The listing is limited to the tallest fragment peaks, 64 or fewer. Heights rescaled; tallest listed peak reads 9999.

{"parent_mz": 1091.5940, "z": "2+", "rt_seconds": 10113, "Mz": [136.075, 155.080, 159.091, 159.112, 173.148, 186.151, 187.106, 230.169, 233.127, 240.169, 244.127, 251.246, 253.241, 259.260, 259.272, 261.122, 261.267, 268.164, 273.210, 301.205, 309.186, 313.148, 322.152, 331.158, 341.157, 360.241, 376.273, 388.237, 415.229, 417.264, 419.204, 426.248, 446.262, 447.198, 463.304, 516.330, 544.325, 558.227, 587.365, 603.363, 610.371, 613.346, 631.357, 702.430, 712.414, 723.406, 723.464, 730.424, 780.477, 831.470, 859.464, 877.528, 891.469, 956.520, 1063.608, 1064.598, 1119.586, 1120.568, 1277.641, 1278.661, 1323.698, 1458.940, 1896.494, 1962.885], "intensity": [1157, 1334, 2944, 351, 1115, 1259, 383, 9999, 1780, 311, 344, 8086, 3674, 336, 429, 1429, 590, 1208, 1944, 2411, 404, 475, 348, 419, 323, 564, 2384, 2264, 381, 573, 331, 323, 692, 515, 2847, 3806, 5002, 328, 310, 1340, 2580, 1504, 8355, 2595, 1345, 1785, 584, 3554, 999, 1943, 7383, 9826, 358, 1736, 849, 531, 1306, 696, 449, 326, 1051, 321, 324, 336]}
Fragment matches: {"imm. Y": 136.075, "int(PG)": 155.080, "imm. W": 159.091, "int(VS-CO)": 159.112, "int(VS)": 187.106, "intact tag": 230.169, "int(PY-CO)": 233.127, "int(SGV)": 244.127, "int(PY)": 261.122, "int(PGL)": 268.164, "a1": 273.210, "b1": 301.205, "int(SGVS)": 331.158, "int(WPG)": 341.157, "a2": 360.241, "y1": 376.273, "b2": 388.237, "int(PGLF)": 415.229, "a3": 417.264, "int(PYW)": 447.198, "y2": 463.304, "a4": 516.330, "b4": 544.325, "a5": 603.363, "y3": 610.371, "b5-H2O": 613.346, "b5": 631.357, "a6": 702.430, "b6-H2O": 712.414, "b6": 730.424, "y5": 780.477, "a7": 831.470, "b7": 859.464, "y6": 877.528, "b8": 956.520, "y7": 1063.608, "b9": 1119.586}
Likeliest peptide: (tmt)-ASGVSVEPYWPGLFSK(tmt)
Confidence in the match: 99%
Chemical formula: C98[13C]8H158N20[15N]2O27
Backbone bonds with an ion: 13 of 15
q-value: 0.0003
Protein's organism: Mytilus galloprovincialis
Residues the ladder does not order: G3-V4, G12-L13

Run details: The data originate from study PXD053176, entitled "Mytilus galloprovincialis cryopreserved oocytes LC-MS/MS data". This sample is of Mytilus galloprovincialis origin. Proteins were proteolysed with trypsin. Mass spectrometer used: LTQ Orbitrap Elite.